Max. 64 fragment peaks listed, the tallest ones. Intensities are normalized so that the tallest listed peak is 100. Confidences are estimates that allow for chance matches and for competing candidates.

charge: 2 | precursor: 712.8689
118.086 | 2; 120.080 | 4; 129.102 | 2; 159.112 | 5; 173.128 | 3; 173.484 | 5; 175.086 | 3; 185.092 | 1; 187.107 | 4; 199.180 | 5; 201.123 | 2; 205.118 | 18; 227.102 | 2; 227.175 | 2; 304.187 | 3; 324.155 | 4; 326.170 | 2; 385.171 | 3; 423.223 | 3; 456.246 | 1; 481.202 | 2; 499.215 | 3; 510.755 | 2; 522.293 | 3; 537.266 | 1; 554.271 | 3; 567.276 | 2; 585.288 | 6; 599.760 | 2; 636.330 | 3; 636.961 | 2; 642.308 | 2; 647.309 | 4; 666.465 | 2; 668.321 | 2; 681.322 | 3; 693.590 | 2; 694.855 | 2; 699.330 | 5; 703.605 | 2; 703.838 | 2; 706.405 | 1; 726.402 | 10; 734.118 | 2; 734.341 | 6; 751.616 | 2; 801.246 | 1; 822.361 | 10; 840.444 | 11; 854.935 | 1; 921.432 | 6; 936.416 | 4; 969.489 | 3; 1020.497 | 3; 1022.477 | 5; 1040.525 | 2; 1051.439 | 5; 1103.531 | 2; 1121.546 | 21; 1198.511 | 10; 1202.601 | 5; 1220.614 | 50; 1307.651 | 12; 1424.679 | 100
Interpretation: SLPSAEGGPPEVVSV
Certainty: confident
Runners-up: none
Modified residues: none
Formula: C62H101N15O23
Monoisotopic mass: 1423.7195 Da
Matched intensity: 48%
Measured neutral mass: 1423.723 Da
Residues the ladder does not order: S1-L2, P3-S4, P9-E11
Labelled peaks:
118.086 | 2 <y1>; 120.080 | 4 <?>; 129.102 | 2 <?>; 159.112 | 5 <?>; 173.128 | 3 <a2>; 173.484 | 5 <?>; 175.086 | 3 <?>; 185.092 | 1 <int(PS)>; 187.107 | 4 <y2-H2O>; 199.180 | 5 <?>; 201.123 | 2 <b2>; 205.118 | 18 <y2>; 227.102 | 2 <int(PE)>; 227.175 | 2 <?>; 304.187 | 3 <y3>; 324.155 | 4 <int(PPE)>; 326.170 | 2 <int(PEV)>; 385.171 | 3 <int(PSAE)>; 423.223 | 3 <int(PPEV)>; 456.246 | 1 <b5>; 481.202 | 2 <?>; 499.215 | 3 <int(PSAEGG)>; 510.755 | 2 <?>; 522.293 | 3 <int(PPEVV)>; 537.266 | 1 <?>; 554.271 | 3 <?>; 567.276 | 2 <b6-H2O>; 585.288 | 6 <b6>; 599.760 | 2 <?>; 636.330 | 3 <?>; 636.961 | 2 <?>; 642.308 | 2 <b7>; 647.309 | 4 <?>; 666.465 | 2 <?>; 668.321 | 2 <?>; 681.322 | 3 <b8-H2O>; 693.590 | 2 <?>; 694.855 | 2 <?>; 699.330 | 5 <b8>; 703.605 | 2 <?>; 703.838 | 2 <?>; 706.405 | 1 <?>; 726.402 | 10 <y7>; 734.118 | 2 <?>; 734.341 | 6 <?>; 751.616 | 2 <?>; 801.246 | 1 <?>; 822.361 | 10 <?>; 840.444 | 11 <y9>; 854.935 | 1 <?>; 921.432 | 6 <?>; 936.416 | 4 <?>; 969.489 | 3 <y10>; 1020.497 | 3 <?>; 1022.477 | 5 <b11>; 1040.525 | 2 <y11>; 1051.439 | 5 <?>; 1103.531 | 2 <b12-H2O>; 1121.546 | 21 <b12>; 1198.511 | 10 <?>; 1202.601 | 5 <b13-H2O>; 1220.614 | 50 <b13>; 1307.651 | 12 <b14>; 1424.679 | 100 <?>

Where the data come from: This sample is of Homo sapiens origin. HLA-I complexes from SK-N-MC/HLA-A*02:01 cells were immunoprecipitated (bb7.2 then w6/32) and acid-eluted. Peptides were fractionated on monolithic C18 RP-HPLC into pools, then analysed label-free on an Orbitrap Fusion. Sample details: run type: fraction series; strain: SK-N-MC expressing HLA-A*02:01; material: cells; health: Ewing sarcoma; treatment: untreated; extract: HLA class I peptides (bb7.2 immunoprecipitation); fraction: 9. Data were acquired on peptides that had not been treated with a protease. The instrument in this experiment was Orbitrap Fusion.